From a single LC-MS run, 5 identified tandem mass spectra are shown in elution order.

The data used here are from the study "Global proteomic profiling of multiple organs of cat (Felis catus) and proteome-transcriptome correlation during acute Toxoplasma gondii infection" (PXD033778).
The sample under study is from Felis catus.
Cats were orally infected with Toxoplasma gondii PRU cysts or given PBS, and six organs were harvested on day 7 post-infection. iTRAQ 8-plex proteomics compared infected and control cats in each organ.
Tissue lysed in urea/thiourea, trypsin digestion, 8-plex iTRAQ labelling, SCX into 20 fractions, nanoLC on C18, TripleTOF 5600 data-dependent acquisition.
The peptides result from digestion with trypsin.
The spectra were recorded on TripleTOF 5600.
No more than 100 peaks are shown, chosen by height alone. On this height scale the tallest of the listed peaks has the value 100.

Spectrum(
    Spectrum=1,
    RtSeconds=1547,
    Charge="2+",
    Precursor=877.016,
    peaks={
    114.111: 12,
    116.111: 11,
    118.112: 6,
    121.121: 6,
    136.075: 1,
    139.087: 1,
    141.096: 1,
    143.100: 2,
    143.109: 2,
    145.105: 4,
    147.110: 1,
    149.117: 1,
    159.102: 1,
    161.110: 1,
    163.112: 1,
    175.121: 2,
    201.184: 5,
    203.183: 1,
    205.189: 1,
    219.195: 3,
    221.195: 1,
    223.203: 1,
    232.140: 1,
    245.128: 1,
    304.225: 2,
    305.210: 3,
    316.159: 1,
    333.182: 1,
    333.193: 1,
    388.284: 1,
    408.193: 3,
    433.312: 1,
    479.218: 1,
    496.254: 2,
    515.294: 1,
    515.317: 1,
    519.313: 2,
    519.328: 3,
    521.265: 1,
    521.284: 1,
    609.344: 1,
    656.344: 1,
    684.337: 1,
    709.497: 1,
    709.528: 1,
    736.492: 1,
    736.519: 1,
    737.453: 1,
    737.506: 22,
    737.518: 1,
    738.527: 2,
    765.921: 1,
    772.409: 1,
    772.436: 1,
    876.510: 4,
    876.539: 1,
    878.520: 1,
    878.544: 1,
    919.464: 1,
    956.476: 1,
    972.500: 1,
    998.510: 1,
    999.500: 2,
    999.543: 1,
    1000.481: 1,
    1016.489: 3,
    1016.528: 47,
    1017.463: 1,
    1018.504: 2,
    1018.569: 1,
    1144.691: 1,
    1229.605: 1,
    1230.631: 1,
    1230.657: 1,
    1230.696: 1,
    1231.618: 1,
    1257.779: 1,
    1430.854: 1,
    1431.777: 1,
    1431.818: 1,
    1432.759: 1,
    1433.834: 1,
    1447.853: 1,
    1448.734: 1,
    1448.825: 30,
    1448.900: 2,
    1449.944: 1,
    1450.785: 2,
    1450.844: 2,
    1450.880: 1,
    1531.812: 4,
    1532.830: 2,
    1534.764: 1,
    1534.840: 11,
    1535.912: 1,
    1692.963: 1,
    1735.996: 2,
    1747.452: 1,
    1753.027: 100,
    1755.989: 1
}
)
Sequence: (itraq8)-K(itraq8)PFYLYTGR (very high, 99%)
Cleavages seen: 8 of 8
Source protein: Tryptophan--tRNA ligase, cytoplasmic (WARS1, A0ABI7XNA1)
Species: Felis catus
Precursor neutral mass: 1752.017 Da
Ions assigned: 175.121 = y1, 232.140 = y2, 333.182 = y3, 496.254 = y4, 609.344 = y5, 772.409 = y6, 919.464 = y7, 1016.528 = y8, 737.506 = b1, 1144.691 = b4, 1257.779 = b5, 316.159 = y3-NH3, 479.218 = y4-NH3, 998.510 = y8-H2O, 999.500 = y8-NH3, 709.528 = a1, 1753.027 = prec, 408.193 = internal PFY, 136.075 = immonium Y, 114.111 = reporter, 116.111 = reporter, 118.112 = reporter, 121.121 = reporter

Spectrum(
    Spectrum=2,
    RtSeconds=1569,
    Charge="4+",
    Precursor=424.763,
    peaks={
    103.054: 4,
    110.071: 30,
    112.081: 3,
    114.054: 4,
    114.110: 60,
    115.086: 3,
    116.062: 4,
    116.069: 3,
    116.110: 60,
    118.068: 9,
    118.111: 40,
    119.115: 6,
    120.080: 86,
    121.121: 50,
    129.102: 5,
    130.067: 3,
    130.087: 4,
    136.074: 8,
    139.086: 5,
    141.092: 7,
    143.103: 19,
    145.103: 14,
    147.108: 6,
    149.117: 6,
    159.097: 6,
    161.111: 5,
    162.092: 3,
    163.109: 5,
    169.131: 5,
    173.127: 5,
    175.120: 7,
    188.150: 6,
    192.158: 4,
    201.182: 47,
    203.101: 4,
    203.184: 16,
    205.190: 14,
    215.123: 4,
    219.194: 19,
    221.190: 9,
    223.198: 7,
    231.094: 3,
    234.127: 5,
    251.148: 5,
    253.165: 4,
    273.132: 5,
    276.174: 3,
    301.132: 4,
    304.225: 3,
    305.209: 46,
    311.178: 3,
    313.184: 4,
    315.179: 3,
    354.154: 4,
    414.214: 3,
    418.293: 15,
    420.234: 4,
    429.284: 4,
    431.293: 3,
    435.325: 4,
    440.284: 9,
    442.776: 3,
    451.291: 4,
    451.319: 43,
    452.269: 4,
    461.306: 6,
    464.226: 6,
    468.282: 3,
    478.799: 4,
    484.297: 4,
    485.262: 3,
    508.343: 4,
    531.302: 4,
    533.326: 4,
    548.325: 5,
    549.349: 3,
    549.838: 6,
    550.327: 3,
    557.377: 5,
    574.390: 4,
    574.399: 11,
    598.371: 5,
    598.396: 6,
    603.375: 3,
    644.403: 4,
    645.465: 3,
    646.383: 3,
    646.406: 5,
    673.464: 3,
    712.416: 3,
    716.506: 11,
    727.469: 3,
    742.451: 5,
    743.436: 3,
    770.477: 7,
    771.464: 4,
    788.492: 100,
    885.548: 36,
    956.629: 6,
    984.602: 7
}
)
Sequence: (itraq8)-LRVDPVNFK(itraq8) (very high, 99%)
Cleavages seen: 8 of 8
Precursor neutral mass: 1695.023 Da
Ions assigned: 451.319 = y1, 598.396 = y2, 712.416 = y3, 418.293 = b1, 574.399 = b2, 673.464 = b3, 788.492 = b4, 885.548 = b5, 984.602 = b6, 549.838 = b7^2+, 557.377 = b2-NH3, 770.477 = b4-H2O, 771.464 = b4-NH3, 484.297 = b6-NH3^2+, 645.465 = a3, 114.110 = reporter, 116.110 = reporter, 118.111 = reporter, 119.115 = reporter, 121.121 = reporter

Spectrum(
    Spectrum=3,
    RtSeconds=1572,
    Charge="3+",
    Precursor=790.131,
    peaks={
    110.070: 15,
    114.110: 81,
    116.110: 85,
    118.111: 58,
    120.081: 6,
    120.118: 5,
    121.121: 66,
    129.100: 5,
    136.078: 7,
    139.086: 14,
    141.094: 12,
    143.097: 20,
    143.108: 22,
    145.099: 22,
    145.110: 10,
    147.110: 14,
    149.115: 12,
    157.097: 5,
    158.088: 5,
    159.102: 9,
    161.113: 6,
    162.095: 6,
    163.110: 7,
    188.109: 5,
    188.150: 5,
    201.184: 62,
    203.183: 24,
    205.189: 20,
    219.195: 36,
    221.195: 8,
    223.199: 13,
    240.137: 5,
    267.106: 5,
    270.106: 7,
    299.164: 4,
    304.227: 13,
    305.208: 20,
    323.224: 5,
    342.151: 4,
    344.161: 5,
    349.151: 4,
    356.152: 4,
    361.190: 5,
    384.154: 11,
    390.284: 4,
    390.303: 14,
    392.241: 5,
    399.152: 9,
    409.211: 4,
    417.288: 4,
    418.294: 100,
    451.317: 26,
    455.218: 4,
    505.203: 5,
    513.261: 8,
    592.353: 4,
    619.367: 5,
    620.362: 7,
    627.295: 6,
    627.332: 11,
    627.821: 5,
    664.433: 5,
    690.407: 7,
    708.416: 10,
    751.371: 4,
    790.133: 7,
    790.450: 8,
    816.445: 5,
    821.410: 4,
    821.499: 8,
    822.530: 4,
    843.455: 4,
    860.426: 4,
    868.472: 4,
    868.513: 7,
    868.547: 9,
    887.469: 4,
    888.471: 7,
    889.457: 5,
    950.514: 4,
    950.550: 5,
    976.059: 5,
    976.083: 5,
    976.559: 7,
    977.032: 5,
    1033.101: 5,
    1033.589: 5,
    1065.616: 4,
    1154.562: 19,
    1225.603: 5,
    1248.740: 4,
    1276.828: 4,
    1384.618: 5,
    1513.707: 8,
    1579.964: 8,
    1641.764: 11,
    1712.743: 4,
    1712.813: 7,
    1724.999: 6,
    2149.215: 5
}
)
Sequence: (itraq8)-LPEGDLGK(itraq8)EIEQK(itraq8) (very high, 99%)
Cleavages seen: 7 of 12
Source protein: Eukaryotic translation initiation factor 5A (EIF5A, A0ABI7XWN2)
Species: Felis catus
Precursor neutral mass: 2367.371 Da
Ions assigned: 451.317 = y1, 708.416 = y3, 821.499 = y4, 950.550 = y5, 1724.999 = y10, 976.059 = y12^2+, 418.294 = b1, 816.445 = b5, 690.407 = y3-H2O, 390.303 = a1, 790.133 = prec^3+, 114.110 = reporter, 116.110 = reporter, 118.111 = reporter, 120.118 = reporter, 121.121 = reporter, 976.559 = y12^2+ isotope

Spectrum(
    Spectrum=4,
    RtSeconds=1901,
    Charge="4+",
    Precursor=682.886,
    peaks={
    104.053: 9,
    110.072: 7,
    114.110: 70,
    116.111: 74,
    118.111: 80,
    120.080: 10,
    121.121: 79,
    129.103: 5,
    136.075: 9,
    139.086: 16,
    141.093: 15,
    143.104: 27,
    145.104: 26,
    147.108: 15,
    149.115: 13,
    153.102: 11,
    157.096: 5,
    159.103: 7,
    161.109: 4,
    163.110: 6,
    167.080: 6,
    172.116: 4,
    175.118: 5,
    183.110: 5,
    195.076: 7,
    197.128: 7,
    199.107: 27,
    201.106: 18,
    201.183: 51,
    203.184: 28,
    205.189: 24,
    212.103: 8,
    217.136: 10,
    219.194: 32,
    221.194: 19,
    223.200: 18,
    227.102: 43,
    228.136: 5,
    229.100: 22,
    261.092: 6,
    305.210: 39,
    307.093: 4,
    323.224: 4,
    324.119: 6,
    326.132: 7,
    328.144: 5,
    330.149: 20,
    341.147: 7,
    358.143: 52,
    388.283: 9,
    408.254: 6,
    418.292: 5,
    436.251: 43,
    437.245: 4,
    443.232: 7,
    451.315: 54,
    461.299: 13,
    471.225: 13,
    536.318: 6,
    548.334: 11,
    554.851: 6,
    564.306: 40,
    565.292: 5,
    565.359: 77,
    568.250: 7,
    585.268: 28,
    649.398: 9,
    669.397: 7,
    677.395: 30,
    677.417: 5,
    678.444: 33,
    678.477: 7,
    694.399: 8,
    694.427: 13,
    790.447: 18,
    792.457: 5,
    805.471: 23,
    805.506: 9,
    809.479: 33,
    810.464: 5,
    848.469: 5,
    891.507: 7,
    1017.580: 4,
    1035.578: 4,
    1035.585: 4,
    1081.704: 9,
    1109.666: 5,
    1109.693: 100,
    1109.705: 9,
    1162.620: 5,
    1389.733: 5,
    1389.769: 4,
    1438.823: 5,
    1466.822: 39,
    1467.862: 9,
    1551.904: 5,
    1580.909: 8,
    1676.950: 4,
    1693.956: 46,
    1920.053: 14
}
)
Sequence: (itraq8)-MQLK(itraq8)PMEINPEMLNK(itraq8) (very high, 99%)
Cleavages seen: 11 of 14
Source protein: Ubiquitin carboxyl-terminal hydrolase (UCHL1, A0ABI7ZPN9)
Species: Felis catus
Precursor neutral mass: 2727.515 Da
Ions assigned: 451.315 = y1, 565.359 = y2, 678.444 = y3, 809.479 = y4, 1035.578 = y6, 436.251 = b1, 564.306 = b2, 677.395 = b3, 1109.693 = b4, 669.397 = b6^2+, 1466.822 = b7, 1693.956 = b9, 1920.053 = b11, 548.334 = y2-NH3, 792.457 = y4-NH3, 1017.580 = y6-H2O, 408.254 = a1, 536.318 = a2, 649.398 = a3, 1081.704 = a4, 1438.823 = a7, 341.147 = internal NPE, 358.143 = internal PME, 471.225 = internal PMEI, 585.268 = internal PMEIN, 104.053 = immonium M, 305.210 = whole tag, 114.110 = reporter, 116.111 = reporter, 118.111 = reporter, 121.121 = reporter

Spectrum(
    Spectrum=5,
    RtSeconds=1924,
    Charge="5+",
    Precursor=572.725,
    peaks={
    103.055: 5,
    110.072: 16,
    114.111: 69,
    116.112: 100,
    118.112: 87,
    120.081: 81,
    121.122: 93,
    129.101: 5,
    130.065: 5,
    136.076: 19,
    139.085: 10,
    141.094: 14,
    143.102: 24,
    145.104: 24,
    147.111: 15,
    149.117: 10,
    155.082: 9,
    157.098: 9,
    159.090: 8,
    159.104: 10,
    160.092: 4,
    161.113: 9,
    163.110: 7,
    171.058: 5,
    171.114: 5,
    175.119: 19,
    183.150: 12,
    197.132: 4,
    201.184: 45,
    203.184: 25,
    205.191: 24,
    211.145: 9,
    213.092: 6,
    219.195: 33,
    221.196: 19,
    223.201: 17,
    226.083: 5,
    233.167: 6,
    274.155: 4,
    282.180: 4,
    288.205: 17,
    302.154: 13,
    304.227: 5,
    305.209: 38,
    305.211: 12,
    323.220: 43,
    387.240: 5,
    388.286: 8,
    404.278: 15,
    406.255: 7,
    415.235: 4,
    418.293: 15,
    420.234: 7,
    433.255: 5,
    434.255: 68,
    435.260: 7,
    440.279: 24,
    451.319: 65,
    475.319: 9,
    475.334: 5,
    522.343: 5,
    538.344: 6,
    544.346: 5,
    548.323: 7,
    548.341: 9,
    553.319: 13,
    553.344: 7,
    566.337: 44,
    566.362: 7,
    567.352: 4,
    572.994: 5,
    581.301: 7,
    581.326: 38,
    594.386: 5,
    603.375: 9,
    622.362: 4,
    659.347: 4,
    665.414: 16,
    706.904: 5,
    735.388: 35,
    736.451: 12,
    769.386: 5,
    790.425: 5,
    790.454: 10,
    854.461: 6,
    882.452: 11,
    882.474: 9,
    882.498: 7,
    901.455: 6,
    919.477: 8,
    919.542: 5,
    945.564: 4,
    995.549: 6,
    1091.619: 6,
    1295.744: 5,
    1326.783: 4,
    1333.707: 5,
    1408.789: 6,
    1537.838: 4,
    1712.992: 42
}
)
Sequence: (itraq8)-EFPGFLENQK(itraq8)DPLAVDK(itraq8) (very high, 99%)
Cleavages seen: 8 of 16
Precursor neutral mass: 2858.589 Da
Ions assigned: 451.319 = y1, 665.414 = y3, 736.451 = y4, 622.362 = y11^3+, 1091.619 = y14^2+, 434.255 = b1, 581.326 = b2, 882.474 = b5, 995.549 = b6, 548.341 = y2-H2O, 406.255 = a1, 282.180 = internal PLA, 415.235 = internal PGFL, 305.211 = whole tag, 114.111 = reporter, 116.112 = reporter, 118.112 = reporter, 121.122 = reporter, 435.260 = b1 isotope